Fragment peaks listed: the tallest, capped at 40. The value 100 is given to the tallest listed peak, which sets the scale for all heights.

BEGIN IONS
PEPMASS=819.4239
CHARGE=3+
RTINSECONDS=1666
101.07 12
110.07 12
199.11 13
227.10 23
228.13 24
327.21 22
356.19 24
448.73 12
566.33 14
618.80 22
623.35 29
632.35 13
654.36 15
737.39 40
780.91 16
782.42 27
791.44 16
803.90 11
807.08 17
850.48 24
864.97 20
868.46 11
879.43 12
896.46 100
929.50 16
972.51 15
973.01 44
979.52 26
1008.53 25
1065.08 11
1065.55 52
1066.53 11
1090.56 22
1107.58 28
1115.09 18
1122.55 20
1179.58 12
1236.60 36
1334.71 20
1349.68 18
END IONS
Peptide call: AVRPTEQNPEGGIQEINGPIHIS
How sure: very strong, 99%
Calculated monoisotopic mass: 2455.2455 Da | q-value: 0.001 | Protein: Large ribosomal subunit protein uL24 (rplX, B2UQM2) | Measured neutral mass: 2455.250 Da
Fragment annotation:
101.07 → immonium Q
110.07 → immonium H
199.11 → PT internal
227.10 → PE internal
228.13 → IN internal
327.21 → b3
356.19 → y3
448.73 → b8(2+)
566.33 → y5
618.80 → b12(2+)
623.35 → y6
654.36 → b6
737.39 → y7
780.91 → y15(2+)
782.42 → b7
803.90 → b15(2+)
850.48 → y8
868.46 → a8
879.43 → b8-NH3
896.46 → b8
979.52 → y9
1090.56 → y10-NH3
1107.58 → y10
1122.55 → b10
1179.58 → b11
1236.60 → b12
1334.71 → y13
1349.68 → b13

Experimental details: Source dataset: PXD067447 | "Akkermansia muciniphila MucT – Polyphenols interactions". Biological source: Akkermansia muciniphila ATCC BAA-835. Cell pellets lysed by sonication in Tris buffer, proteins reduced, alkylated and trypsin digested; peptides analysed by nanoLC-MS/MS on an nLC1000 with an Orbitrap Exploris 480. Proteins were cut into peptides with trypsin. The mass spectrometer used was Orbitrap Exploris 480, with HCD as the fragmentation method.